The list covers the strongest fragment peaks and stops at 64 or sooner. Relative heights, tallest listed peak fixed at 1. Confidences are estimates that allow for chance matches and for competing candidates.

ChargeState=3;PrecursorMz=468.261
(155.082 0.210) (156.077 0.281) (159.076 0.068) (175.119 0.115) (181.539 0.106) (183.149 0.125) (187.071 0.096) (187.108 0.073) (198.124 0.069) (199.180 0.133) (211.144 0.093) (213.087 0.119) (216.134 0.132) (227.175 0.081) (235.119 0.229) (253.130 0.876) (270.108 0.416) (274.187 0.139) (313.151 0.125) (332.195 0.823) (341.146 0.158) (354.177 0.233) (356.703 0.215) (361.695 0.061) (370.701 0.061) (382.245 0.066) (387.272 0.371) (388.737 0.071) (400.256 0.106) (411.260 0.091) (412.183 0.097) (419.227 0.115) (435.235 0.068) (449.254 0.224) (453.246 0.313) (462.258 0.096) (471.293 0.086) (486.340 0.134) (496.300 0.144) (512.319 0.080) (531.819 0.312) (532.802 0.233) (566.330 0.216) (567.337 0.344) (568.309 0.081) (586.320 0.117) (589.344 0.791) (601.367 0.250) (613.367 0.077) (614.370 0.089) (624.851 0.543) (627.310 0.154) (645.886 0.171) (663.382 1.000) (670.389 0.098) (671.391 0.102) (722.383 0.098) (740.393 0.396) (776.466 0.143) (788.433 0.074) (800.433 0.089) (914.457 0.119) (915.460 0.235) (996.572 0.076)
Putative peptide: GPDAASKLPLVTPH (very high, 99%)
Mods: none
Calculated mass: 1401.7616 Da
Share of listed intensity explained: 67%
Bond coverage: 12 of 13
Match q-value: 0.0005
Protein match: 26S proteasome regulatory subunit 4 (PSMC1, P62191)
Position in protein: 42-55
Organism: Homo sapiens
Measured neutral mass: 1401.761 Da
Ions assigned: 156.077 -> y1, 253.130 -> y2, 354.177 -> y3, 453.246 -> y4, 566.330 -> y5, 663.382 -> y6, 332.195 -> y6 2+, 776.466 -> y7, 388.737 -> y7 2+, 496.300 -> y9 2+, 531.819 -> y10 2+, 567.337 -> y11 2+, 624.851 -> y12 2+, 449.254 -> y13 3+, 155.082 -> b2, 270.108 -> b3, 341.146 -> b4, 412.183 -> b5, 627.310 -> b7, 740.393 -> b8, 370.701 -> b8 2+, 419.227 -> b9 2+, 235.119 -> y2-H2O, 435.235 -> y4-H2O, 722.383 -> b8-H2O, 361.695 -> b8-H2O 2+, 313.151 -> a4, 462.258 -> parent-H2O 3+, 159.076 -> internal AS, 183.149 -> internal LP-CO, 187.071 -> internal DA, 198.124 -> internal SK-H2O, 211.144 -> internal LP, 213.087 -> internal PD, 216.134 -> internal SK, 400.256 -> internal ASKL, 411.260 -> internal PLVT

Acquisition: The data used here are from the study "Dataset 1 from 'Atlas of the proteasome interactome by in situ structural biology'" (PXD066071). The biological material was derived from Homo sapiens. In situ photo-crosslinking (SDA, UV) of HCT116 cells with a tagged proteasome subunit, followed by pull-down and crosslinking mass spectrometry to map proteasome interactions. These runs are size-exclusion fractions of enriched crosslinked peptides from the 26S proteasome, measured with a BoxCar method. Cells crosslinked with SDA and UV, streptavidin pull-down, TEV elution, digestion; peptides fractionated by size exclusion (Superdex 30) then SCX; Orbitrap Eclipse, BoxCar acquisition, optional FAIMS. The sample: treatment: in situ SDA crosslinking with UV; fraction: SEC fraction 9. The proteins underwent trypsin digestion. Instrument of acquisition: Orbitrap Eclipse.